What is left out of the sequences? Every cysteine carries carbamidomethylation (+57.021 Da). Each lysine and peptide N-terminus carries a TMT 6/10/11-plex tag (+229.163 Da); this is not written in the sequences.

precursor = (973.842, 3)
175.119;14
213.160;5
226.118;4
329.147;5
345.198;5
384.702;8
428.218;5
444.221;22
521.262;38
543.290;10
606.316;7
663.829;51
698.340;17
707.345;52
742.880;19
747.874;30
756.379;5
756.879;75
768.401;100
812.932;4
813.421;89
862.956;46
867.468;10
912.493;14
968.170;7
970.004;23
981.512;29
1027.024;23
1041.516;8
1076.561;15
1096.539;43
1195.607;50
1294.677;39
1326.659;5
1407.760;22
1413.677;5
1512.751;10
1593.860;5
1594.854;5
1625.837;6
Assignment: DRPQEADGIDSVIVVDNVPQVGPDR (0.99)
Molecular formula: C121[13C]4H204N35[15N]O44; Theoretical neutral mass: 2918.4937 Da; Bond coverage: 15 of 24; Source protein: Eukaryotic translation initiation factor 3 subunit B (Eif3b, Q4G061); Protein positions: 158-182; Protein's organism: Rattus norvegicus; Neutral mass: 2918.504 Da; Residues the ladder does not order: R2-D7, G8-I9, P19-Q20, G22-D24
Fragment matches:
* 175.119 = y1
* 444.221 = y4
* 543.290 = y5
* 768.401 = y7
* 384.702 = y7^2
* 867.468 = y8
* 981.512 = y9
* 1096.539 = y10
* 1195.607 = y11
* 1294.677 = y12
* 1407.760 = y13
* 1593.860 = y15
* 345.198 = b1
* 1041.516 = b7
* 521.262 = b7^2
* 606.316 = b9^2
* 1326.659 = b10
* 663.829 = b10^2
* 1413.677 = b11
* 707.345 = b11^2
* 1512.751 = b12
* 756.879 = b12^2
* 1625.837 = b13
* 813.421 = b13^2
* 862.956 = b14^2
* 912.493 = b15^2
* 970.004 = b16^2
* 1027.024 = b17^2
* 1076.561 = b18^2
* 698.340 = b11-H2O^2
* 747.874 = b12-H2O^2
* 968.170 = parent-NH3^3
* 213.160 = int. VI
* 226.118 = int. PQ
* 329.147 = int. QEA
* 1594.854 = y15 M+1

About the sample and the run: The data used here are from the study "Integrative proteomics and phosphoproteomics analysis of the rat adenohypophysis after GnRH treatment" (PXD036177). In terms of species, the sample is from Rattus norvegicus. Conditions of this sample: material: adenohypophysis; multiplexed conditions: negative control and GnRH (gonadorelin) treated. Protease used: trypsin. Mass spectrometer Q Exactive HF, fragmentation HCD.